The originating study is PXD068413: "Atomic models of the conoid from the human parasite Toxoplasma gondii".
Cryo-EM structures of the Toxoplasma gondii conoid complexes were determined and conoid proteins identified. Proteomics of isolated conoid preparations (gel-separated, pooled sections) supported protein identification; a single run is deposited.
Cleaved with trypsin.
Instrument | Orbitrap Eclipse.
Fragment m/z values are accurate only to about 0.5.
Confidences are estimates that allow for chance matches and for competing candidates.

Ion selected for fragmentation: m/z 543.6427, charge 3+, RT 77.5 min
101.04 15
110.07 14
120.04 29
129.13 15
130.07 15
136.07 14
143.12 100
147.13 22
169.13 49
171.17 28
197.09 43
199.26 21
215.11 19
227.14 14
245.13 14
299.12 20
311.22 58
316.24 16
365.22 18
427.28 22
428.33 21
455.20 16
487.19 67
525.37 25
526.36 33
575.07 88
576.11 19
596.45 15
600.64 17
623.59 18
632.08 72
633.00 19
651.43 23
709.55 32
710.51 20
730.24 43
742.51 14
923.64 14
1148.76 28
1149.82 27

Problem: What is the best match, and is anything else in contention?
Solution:
1. GLPVNPQDVLQHALK, 0.99

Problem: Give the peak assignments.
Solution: 110.07 = immonium H, 129.13 = y(1)-H2O, 143.12 = a(2), 147.13 = y(1), 171.17 = b(2), 487.19 = y(13) 3+, 526.36 = y(9) 2+, 575.07 = y(10) 2+, 596.45 = y(5), 632.08 = y(11) 2+, 709.55 = y(6), 730.24 = y(13) 2+, 923.64 = y(8), 1148.76 = y(10)